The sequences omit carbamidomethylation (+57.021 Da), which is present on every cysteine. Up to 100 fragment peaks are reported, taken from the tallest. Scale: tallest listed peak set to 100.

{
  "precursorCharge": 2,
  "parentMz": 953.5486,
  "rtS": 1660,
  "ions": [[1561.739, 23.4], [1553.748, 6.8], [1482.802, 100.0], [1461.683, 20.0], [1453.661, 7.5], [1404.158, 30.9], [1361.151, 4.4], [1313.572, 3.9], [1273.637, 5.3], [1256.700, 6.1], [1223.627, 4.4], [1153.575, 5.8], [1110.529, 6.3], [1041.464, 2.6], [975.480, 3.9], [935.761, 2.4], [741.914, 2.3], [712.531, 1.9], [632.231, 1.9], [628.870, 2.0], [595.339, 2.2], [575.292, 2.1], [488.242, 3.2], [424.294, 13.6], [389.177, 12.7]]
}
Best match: PVKVPEPTVDETIQILK [tentative]
Observed mass: 1905.083 Da
Ion assignments:
1256.700,y(11)
628.870,y(11)++
1482.802,y(13)
741.914,y(13)++
424.294,b(4)

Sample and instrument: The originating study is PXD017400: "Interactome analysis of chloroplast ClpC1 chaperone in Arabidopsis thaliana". Taxon: Arabidopsis thaliana. Conditions of this sample: material: rosette leaf, StrepTactin affinity eluate. The protease used was trypsin. Measurements were performed with Q Exactive as the instrument.